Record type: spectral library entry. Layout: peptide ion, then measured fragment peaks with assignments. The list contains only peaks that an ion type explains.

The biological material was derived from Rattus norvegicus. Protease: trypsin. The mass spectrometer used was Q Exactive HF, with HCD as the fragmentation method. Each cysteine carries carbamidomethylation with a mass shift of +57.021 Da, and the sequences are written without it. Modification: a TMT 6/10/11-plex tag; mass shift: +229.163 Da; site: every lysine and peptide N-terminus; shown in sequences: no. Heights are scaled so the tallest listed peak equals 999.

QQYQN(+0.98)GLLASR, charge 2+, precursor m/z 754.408
616.379[999] (y6)
230.171[894] (whole tag)
892.440[654] (b5)
175.120[374] (y1)
745.902[299] (p-NH3²⁺)
358.229[271] (b1)
745.411[208] (p-H2O²⁺)
731.401[191] (y7)
1150.580[190] (y10)
1062.539[168] (b7)
486.287[147] (b2)
777.410[143] (b4)
649.349[121] (b3)
Confidence: very strong, 99%

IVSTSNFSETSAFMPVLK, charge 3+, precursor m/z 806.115
685.483[999] (y4)
376.276[307] (y1)
120.081[284] (F immonium)
489.360[267] (y2)
230.171[228] (whole tag)
831.479[228] (b6)
978.548[191] (b7)
816.524[180] (y5)
963.593[133] (y6)
1065.584[90] (b8)
169.134[78] (PV-CO internal)
1194.626[77] (b9)
588.434[70] (y3)
717.437[60] (b5)
442.322[56] (b2)
197.129[52] (PV internal)
Confidence: very strong, 99%

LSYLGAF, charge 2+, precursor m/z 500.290
120.081[999] (F immonium)
166.087[900] (y1)
763.457[735] (b5)
593.351[561] (b3)
230.171[275] (whole tag)
706.435[200] (b4)
430.290[165] (b2)
343.255[152] (b1)
136.076[137] (Y immonium)
834.494[136] (b6)
565.358[95] (a3)
237.123[92] (y2)
806.502[92] (a6)
315.260[55] (a1)
678.444[51] (a4)
Confidence: very strong, 98%

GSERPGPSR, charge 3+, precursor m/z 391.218
513.280[999] (y5)
175.119[746] (y1)
330.188[522] (b4²⁺)
112.088[378] (R-NH3 immonium)
503.269[336] (b3)
416.226[315] (y4)
257.142[315] (y5²⁺)
499.262[246] (b8²⁺)
230.171[234] (whole tag)
359.202[230] (y3)
642.341[204] (b4-NH3)
374.220[199] (b2)
407.222[196] (b6²⁺)
475.268[160] (a3)
158.092[159] (y1-NH3)
335.194[152] (y6²⁺)
496.248[125] (y5-NH3)
Confidence: very strong, 99%